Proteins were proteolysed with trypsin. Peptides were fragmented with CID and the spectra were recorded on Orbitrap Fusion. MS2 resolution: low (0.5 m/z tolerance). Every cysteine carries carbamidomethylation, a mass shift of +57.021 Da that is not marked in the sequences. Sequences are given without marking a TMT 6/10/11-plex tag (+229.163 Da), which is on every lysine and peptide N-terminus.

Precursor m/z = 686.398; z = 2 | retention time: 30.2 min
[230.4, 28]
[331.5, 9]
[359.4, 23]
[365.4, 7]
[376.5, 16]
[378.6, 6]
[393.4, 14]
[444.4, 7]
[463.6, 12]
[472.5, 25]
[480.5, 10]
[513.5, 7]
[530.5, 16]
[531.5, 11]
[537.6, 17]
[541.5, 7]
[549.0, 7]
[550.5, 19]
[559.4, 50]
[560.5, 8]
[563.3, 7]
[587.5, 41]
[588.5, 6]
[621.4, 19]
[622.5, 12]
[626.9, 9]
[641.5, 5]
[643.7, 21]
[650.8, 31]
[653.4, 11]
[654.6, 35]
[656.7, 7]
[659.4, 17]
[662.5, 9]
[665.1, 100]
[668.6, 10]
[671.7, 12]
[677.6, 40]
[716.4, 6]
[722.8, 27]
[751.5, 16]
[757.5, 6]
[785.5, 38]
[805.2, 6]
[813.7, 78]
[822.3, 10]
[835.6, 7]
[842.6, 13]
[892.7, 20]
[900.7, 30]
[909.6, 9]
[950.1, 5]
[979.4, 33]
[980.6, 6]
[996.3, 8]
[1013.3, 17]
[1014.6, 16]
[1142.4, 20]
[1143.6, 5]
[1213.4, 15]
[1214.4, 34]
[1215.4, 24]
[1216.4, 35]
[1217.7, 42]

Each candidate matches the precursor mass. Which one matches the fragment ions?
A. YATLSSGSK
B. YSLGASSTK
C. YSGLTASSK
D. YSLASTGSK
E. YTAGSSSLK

Best fit: C
Ion matches (b and y): 6 for A, 8 for B, 16 for C, 10 for D and 5 for E.

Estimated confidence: almost certain
Matched peaks:
376.5  y1
463.6  y2
550.5  y3
621.4  y4
722.8  y5
835.6  y6
892.7  y7
979.4  y8
393.4  b1
480.5  b2
537.6  b3
650.8  b4
751.5  b5
909.6  b7
359.4  y1-NH3
365.4  a1
677.6  p-H2O²⁺